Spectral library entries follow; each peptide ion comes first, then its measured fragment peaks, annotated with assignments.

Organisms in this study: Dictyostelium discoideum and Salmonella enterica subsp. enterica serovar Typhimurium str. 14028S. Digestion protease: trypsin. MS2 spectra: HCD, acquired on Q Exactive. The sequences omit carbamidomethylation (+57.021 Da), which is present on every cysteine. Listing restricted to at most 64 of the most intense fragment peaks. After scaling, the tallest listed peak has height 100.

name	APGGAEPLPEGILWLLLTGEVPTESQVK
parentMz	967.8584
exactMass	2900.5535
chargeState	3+
mz;height;annotation
119.0487;9;
119.2845;3;
130.0648;11;
132.0812;2;
136.8667;2;
138.5040;2;
159.0912;100;immonium W
215.1385;5;int. LT
246.1834;3;y2
272.1732;5;int. LW-CO
284.1227;3;int. PEG
300.1690;17;int. LW
328.1497;3;int. PTE
349.5486;3;
412.1790;4;int. PGGAE
413.2507;4;int. ILW
461.2724;17;y4
483.2177;9;b6
488.7389;4;
543.2422;5;int. PTESQ
545.2834;16;
586.5884;2;
590.3148;3;y5
591.3062;2;
601.8209;36;
610.5864;3;
642.3030;6;int. PTESQV
649.3156;2;
693.3517;14;b8
694.8625;59;
751.4033;24;
756.0082;2;
770.3980;4;y7-H2O
771.3898;4;y7-NH3
788.4119;81;y7
807.9363;5;
887.4825;17;y8
976.4635;8;b11
1016.5159;9;y9
1073.5444;52;y10
1075.5189;3;
1089.5592;29;b12
1090.5415;12;
1174.5908;32;y11
1184.5875;3;
1202.6360;58;b13
1287.6520;11;
1388.6869;12;
1389.6960;12;
1401.7612;3;
1501.7795;5;b15
2206.4683;3;
2276.7651;3;
Match confidence: fairly confident

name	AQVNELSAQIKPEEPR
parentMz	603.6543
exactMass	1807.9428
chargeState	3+
mz;height;annotation
101.0706;6;immonium Q
129.1016;17;
136.0750;9;
147.1119;10;
155.0804;4;
166.0489;13;
172.1071;4;a2
175.1180;6;y1
183.0754;42;b2-NH3
183.1110;4;int. LS-H2O
185.1638;18;
200.1018;100;b2
200.1388;4;
201.1224;4;int. LS
213.1582;11;
214.1172;9;int. VN
215.1380;8;int. EL-CO
216.0966;4;int. NE-CO
226.0811;4;int. NE-H2O
229.1166;4;
243.1319;4;int. EL
244.0912;17;int. NE
254.1470;4;
255.1435;3;y2-NH3
262.1382;11;
272.1701;64;y2
287.1327;6;int. SAQ
299.1696;8;b3
325.1493;3;int. VNE-H2O
342.2018;5;
343.1592;13;int. VNE
357.1747;8;int. NEL
375.2231;3;
400.2173;7;int. LSAQ
401.2129;7;y3
415.2313;7;
454.1909;3;
488.7190;7;
490.2663;3;y8-NH3^2+
497.2394;3;
534.2969;6;y9^2+
543.2719;3;
574.3048;4;
577.8085;20;y10^2+
580.7596;3;
607.2710;5;
627.3060;65;y5
634.3499;20;y11^2+
698.8700;12;y12^2+
747.3813;5;y13-NH3^2+
755.3998;27;y6
755.8923;29;y13^2+
756.3950;29;y13^2+ M+1
761.3752;4;
796.9141;4;y14-NH3^2+
805.4259;28;y14^2+
828.4574;3;
829.4545;7;
860.9470;5;y15-NH3^2+
868.4822;17;y7
996.5404;14;y8
1067.5774;10;y9
1154.6099;17;y10
1267.7064;3;
Match confidence: confident

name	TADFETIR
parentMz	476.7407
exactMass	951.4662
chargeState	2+
mz;height;annotation
101.0712;23;
102.0916;4;
110.0713;24;
115.0869;5;
120.0808;45;immonium F
123.1171;4;
127.8067;3;
129.0653;5;
129.1020;43;
130.0863;17;
136.0757;25;
141.1018;4;
143.1179;14;
145.0601;5;
145.0969;100;a2
147.1130;32;
158.0916;7;y1-NH3
159.0760;4;
173.0791;5;
173.0916;42;b2
173.1283;18;
175.1191;44;y1
178.0534;4;
183.1131;4;
185.1645;8;
187.1075;4;
187.1440;54;int. TI-CO
193.0960;5;
197.1281;4;int. TI-H2O
199.1806;6;
201.1230;17;
204.1342;5;
213.0866;3;
215.1389;17;int. TI
233.1634;4;
235.1072;5;
258.1436;5;
270.1099;5;b3-H2O
288.1184;8;b3
288.2021;13;y2
291.1332;5;
312.1549;6;
385.6760;4;
389.2487;8;y3
432.2409;4;
447.2378;4;
497.9241;4;
518.2907;23;y4
638.2839;4;
665.3633;44;y5
691.3531;7;
724.3600;4;
737.3521;19;
738.3438;18;
780.3882;79;y6
851.4231;15;y7
Match confidence: confident

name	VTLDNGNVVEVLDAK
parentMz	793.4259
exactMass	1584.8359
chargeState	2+
mz;height;annotation
120.0805;18;
128.1065;26;
129.1021;35;y1-H2O
130.0858;14;y1-NH3
133.0605;6;
136.0754;21;
143.1171;6;
147.1124;33;y1
169.1330;7;
173.0551;13;
173.1281;72;a2
183.1125;50;b2-H2O
185.1640;16;int. VL-CO
187.1435;50;int. TL-CO
190.0818;8;
197.1274;8;int. TL-H2O
200.1387;14;y2-H2O
201.1228;91;b2
202.0816;6;int. DN-CO
213.1591;14;int. VL
215.1384;23;int. TL
218.1494;73;y2
229.1171;23;int. LD
230.0768;6;int. DN
296.1959;37;b3-H2O
328.1850;14;int. VVE
330.1643;23;int. TLD
333.1761;76;y3
343.1603;16;int. LDN
385.1823;6;int. NGNV
417.1231;8;
429.2311;17;b4
446.2596;77;y4
497.1937;8;
545.3301;48;y5
583.2695;7;b6-NH3
596.2625;8;
613.2863;12;
656.3575;7;y6-H2O
674.3690;72;y6
679.2957;6;
695.3257;6;
697.3124;8;b7-NH3
714.3357;6;b7
718.3369;16;
773.4389;100;y7
776.4034;16;
778.3682;7;
779.3795;22;
796.3698;15;
872.5052;38;y8
874.4257;21;
986.5338;22;
1016.5536;7;
1043.5699;57;y10
1055.5132;7;
1140.5667;14;
1157.6207;45;y11
1158.5928;18;
1255.5941;17;
1272.6387;73;y12
1368.6835;14;
1385.7086;24;
1386.6907;20;
Match confidence: confident

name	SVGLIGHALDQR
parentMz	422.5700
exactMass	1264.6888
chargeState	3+
mz;height;annotation
101.0707;2;immonium Q
110.0711;8;immonium H
114.0911;8;
120.0805;6;
129.1020;7;
130.0860;4;
136.0753;7;
143.1174;27;
147.1122;6;
159.1122;100;a2
167.0920;3;int. GH-CO
171.1122;20;
173.1279;15;
175.1184;11;y1
183.1120;4;
185.1643;7;
187.1070;14;b2
193.0963;3;
195.0873;8;int. GH
199.1799;5;
201.1226;8;int. LD-CO
229.1174;2;int. LD
244.1276;3;b3
254.1488;6;
255.1444;6;
260.1959;3;
266.1228;3;int. GHA
272.1700;5;
285.1653;2;y2-H2O
286.1484;3;y2-NH3
303.1762;54;y2
308.1711;3;int. IGH
325.2209;3;
327.6981;4;
363.2161;8;
365.2465;2;
370.1951;10;y6^2+
379.2068;2;int. IGHA
381.1862;4;
398.7053;12;y7^2+
418.2022;2;y3
437.2127;3;int. HALD
450.2815;4;
455.2464;9;y8^2+
472.2860;33;
478.2773;3;
494.2306;5;
511.7900;3;y9^2+
531.2866;7;y4
540.2998;14;y10^2+
549.3103;4;
571.3544;9;
602.3236;19;y5
607.3163;3;
617.3364;3;
630.3669;5;
645.3547;4;
672.4014;23;
725.4280;3;
739.3801;7;y6
743.4385;9;
777.4236;7;
796.4030;22;y7
909.4901;4;y8
Match confidence: confident